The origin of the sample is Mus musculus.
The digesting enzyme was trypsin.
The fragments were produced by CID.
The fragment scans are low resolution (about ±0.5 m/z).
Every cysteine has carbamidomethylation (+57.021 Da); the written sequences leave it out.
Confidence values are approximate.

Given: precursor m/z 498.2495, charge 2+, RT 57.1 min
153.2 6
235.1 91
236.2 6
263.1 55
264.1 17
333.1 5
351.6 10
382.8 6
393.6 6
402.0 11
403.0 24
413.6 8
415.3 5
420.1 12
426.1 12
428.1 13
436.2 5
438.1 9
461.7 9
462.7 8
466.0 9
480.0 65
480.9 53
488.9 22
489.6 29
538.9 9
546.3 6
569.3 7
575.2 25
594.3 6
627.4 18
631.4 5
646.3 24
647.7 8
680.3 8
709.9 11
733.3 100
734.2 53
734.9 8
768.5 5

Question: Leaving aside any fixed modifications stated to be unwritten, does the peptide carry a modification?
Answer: Yes - a heavy SILAC label on K8.

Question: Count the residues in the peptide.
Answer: Peptide length = 8 residues.

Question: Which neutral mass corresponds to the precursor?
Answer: M = (m/z − 1.00728) × 2 = 994.484 Da.

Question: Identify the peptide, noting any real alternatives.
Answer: DFSAFFQK(+6.02)
Reliability: 99%
Alternative assignments: -

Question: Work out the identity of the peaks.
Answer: 153.2 -> y1; 428.1 -> y3; 575.2 -> y4; 646.3 -> y5; 733.3 -> y6; 333.1 -> b3-NH3; 403.0 -> b4-H2O; 235.1 -> a2; 263.1 -> y2-H2O or b2; 734.2 -> y6 isotope

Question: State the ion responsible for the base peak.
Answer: Assignment for m/z 733.3: y6, i.e. the last 6 residues (SAFFQK), charge 1+.

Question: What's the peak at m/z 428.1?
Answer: The peak at m/z 428.1 is the ion y3, which here means the last 3 residues (FQK), charge 1+.

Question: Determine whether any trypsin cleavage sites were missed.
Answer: Count: 0.

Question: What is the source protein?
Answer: Mitochondrial proton/calcium exchanger protein (Letm1, Q9Z2I0), residues 284 to 291.